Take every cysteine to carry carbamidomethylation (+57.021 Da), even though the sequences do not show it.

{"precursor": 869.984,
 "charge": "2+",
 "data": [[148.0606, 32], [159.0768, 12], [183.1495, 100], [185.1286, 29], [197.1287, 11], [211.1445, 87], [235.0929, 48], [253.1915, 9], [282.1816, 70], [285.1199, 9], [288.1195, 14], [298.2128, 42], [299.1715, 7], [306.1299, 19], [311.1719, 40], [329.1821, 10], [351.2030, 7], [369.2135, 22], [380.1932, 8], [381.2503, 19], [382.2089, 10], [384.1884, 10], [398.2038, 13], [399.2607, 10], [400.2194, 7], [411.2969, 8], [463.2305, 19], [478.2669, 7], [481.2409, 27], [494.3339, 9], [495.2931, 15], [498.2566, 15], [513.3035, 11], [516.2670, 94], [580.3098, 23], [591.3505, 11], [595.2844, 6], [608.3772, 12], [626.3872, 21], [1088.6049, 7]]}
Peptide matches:
  IAIITNPVNSTVPIASE | 0.99
Modified residues: none; Elemental formula: C77H131N19O26; Protein: Malate dehydrogenase, mitochondrial (mdh-2, O02640); Residues: 141-157; Protein's organism: Caenorhabditis elegans; Specificity: one end was not made by the enzyme
Identified fragments:
  148.0606 y1
  235.0929 y2
  306.1299 y3
  516.2670 y5
  185.1286 b2
  298.2128 b3
  411.2969 b4
  626.3872 b6
  288.1195 y3-H2O
  498.2566 y5-H2O
  494.3339 b5-H2O
  608.3772 b6-H2O
  282.1816 int. PIA
  311.1719 int. NPV
  329.1821 int. ITN
  369.2135 int. PIAS
  381.2503 int. VPIA
  398.2038 int. PVNS
  399.2607 int. AIIT

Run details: The analysed material came from Caenorhabditis elegans. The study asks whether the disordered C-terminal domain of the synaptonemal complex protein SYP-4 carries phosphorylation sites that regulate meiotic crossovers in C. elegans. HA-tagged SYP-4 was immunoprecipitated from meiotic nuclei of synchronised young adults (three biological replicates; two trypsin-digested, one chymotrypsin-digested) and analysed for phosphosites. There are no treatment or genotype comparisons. Proteins were digested with chymotrypsin.